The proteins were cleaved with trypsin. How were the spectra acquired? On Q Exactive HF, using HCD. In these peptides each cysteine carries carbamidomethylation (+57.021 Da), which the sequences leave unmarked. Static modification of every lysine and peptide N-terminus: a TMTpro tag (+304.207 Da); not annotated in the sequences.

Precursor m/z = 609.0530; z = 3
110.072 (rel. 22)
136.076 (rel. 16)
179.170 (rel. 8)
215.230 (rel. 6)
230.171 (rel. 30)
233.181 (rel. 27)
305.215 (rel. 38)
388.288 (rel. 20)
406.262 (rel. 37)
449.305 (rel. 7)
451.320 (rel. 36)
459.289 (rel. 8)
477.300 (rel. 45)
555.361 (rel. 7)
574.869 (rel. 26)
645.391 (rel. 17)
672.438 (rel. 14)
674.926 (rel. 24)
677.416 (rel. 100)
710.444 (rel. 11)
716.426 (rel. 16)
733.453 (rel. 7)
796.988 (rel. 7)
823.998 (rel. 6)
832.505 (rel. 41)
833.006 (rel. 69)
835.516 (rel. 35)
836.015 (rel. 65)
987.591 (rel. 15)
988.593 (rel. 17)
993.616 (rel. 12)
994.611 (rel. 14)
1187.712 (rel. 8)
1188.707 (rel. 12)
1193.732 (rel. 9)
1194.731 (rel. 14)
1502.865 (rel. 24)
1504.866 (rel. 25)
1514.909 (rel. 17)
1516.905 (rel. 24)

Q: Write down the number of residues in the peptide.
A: The peptide is 9 residues long.

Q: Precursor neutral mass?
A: The expression (m/z − 1.00728) × 3 evaluates to 1824.137 Da.

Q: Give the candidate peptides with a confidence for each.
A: TAPAAKPEK
Chance of being right: 0.99

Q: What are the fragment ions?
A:
305.215,tag ion
406.262,b1
449.305,a2
451.320,y1
459.289,b2-H2O
477.300,b2
555.361,y4²⁺
574.869,b6²⁺
645.391,b4
672.438,internal-PAAK
674.926,y7²⁺
677.416,y3
710.444,y8²⁺
716.426,b5